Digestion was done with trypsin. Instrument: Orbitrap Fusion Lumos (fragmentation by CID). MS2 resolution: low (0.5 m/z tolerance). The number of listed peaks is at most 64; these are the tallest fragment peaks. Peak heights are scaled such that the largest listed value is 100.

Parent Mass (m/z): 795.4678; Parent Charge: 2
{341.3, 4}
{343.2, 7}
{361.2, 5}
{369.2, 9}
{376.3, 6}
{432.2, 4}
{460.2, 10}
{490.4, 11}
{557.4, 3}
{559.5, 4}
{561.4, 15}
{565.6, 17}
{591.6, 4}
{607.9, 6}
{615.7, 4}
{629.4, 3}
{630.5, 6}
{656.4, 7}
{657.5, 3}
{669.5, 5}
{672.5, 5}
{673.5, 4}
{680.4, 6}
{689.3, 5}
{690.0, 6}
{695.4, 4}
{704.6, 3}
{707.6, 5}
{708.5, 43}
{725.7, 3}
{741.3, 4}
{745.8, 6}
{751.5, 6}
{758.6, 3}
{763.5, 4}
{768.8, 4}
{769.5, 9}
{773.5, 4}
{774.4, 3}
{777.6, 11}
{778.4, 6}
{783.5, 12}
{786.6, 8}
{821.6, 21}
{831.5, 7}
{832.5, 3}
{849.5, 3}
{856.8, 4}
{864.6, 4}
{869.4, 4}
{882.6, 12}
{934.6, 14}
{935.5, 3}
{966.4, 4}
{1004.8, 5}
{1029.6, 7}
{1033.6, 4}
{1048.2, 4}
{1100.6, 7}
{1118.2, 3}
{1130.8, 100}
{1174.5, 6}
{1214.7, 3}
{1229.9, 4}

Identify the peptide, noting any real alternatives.
LSC(cam)VPVLIFANK(tmt)
Chance of being right: 99%

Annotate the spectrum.
343.2 (b3-H2O), 361.2 (b3), 376.3 (y1), 432.2 (a4), 460.2 (b4), 490.4 (y2), 557.4 (b5), 561.4 (y3), 656.4 (b6), 657.5 (b6 iso1), 695.4 (y10++), 708.5 (y4), 751.5 (b7-H2O), 769.5 (b7), 821.6 (y5), 864.6 (b8-H2O), 882.6 (b8), 934.6 (y6), 935.5 (y6 iso1), 1029.6 (b9), 1033.6 (y7), 1100.6 (b10), 1130.8 (y8), 1214.7 (b11), 1229.9 (y9)

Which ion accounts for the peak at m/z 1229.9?
Peak m/z 1229.9 -> y9: the last 9 residues (VPVLIFANK), charge 1+.